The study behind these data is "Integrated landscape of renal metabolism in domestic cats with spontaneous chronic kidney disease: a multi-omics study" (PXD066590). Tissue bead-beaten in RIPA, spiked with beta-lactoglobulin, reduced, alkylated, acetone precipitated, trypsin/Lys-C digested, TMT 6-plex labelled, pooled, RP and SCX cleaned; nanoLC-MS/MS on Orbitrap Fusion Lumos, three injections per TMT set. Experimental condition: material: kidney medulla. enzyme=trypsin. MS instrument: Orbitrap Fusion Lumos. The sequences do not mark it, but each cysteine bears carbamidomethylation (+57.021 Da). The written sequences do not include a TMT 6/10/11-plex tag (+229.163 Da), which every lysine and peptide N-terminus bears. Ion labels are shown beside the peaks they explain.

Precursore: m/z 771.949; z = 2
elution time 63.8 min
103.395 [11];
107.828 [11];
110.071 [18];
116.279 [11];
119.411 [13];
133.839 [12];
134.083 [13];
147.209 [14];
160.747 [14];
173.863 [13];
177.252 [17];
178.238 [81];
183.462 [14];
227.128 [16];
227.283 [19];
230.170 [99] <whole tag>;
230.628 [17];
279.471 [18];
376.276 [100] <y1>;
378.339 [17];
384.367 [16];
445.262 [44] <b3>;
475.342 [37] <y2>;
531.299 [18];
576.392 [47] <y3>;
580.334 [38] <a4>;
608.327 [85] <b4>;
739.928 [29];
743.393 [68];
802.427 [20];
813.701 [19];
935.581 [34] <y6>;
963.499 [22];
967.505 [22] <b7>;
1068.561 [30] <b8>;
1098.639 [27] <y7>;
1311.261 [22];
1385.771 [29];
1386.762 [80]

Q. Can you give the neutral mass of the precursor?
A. Applying (m/z − 1.00728) × 2 yields 1541.883 Da.

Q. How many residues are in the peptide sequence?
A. Peptide length = 10 residues.

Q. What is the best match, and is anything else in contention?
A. GGTYYPVTVK (firm)

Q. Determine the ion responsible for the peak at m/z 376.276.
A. The ion observed at m/z 376.276 is y1. It represents the last residue (K), charge 1+.